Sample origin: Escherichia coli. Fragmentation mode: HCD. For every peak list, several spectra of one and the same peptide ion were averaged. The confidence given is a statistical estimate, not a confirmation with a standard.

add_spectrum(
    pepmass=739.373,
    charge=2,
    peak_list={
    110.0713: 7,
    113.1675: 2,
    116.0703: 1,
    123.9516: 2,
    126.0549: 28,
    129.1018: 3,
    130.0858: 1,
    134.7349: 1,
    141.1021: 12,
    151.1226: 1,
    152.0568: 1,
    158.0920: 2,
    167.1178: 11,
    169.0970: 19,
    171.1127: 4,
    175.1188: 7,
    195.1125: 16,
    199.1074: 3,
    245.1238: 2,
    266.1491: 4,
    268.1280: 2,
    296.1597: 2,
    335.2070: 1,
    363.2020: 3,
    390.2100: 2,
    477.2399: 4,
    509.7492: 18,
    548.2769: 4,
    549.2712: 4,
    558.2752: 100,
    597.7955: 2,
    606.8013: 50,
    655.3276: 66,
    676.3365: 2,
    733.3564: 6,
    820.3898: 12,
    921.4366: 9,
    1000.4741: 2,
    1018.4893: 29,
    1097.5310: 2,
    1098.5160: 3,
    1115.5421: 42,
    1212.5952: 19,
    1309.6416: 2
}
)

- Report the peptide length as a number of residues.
  The peptide is 16 residues long.

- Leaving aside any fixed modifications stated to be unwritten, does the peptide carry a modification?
  No, none to report.

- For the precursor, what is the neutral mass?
  Using (m/z − 1.00728) × 2, the mass is 1476.731 Da.

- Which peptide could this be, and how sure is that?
  #1 PAPPPPTSGQASGASR, 99%

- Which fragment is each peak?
  141.1021,a2
158.0920,y1-NH3
167.1178,internal PP-CO
169.0970,b2
171.1127,internal PT-CO
175.1188,y1
195.1125,internal PP
199.1074,internal PT
245.1238,y2-NH3
266.1491,b3
296.1597,internal PPT
335.2070,a4
363.2020,b4
390.2100,y4
477.2399,y5
509.7492,y11²⁺
548.2769,y6
549.2712,y12-H2O²⁺
558.2752,y12²⁺
597.7955,y13-H2O²⁺
606.8013,y13²⁺
655.3276,y14²⁺
676.3365,y7
733.3564,y8
820.3898,y9
921.4366,y10
1000.4741,y11-H2O
1018.4893,y11
1097.5310,y12-H2O
1098.5160,y12-NH3
1115.5421,y12
1212.5952,y13
1309.6416,y14

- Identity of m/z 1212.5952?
  The ion observed at m/z 1212.5952 is y13. It represents the last 13 residues (PPPTSGQASGASR), charge 1+.